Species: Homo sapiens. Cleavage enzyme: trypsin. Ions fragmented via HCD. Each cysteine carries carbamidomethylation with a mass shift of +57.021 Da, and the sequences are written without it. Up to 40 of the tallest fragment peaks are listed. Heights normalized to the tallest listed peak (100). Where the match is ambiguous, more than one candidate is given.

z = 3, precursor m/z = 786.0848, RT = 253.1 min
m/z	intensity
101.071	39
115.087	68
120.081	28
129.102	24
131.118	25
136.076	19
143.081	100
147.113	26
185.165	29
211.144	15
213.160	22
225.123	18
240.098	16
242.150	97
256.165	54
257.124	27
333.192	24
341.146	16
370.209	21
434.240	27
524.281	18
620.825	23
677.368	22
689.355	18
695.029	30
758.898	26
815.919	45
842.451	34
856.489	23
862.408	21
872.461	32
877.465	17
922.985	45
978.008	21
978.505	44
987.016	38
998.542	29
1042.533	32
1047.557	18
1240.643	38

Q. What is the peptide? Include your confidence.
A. (carb)-VLQQTLNYINQGVSHALTWK (confidence 0.99)

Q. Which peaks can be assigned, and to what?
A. b1 = 143.081; LQ internal = 242.150; a1 = 115.087; b2 = 256.165; y14 2+ = 815.919; y16 2+ = 922.985; y17-NH3 2+ = 978.505; Imm-Q = 101.071; y17 2+ = 987.016; y11 = 1240.643; y7 = 842.451; y18-NH3 2+ = 1042.533; y15 2+ = 872.461; y9 = 998.542; y3 = 434.240; QQ internal = 257.124; y1 = 147.113; y13 2+ = 758.898; y2 = 333.192; y1-H2O = 129.102; y11 2+ = 620.825; y12 2+ = 677.368; LQQ internal = 370.209; y17-H2O 2+ = 978.008; Imm-Y = 136.076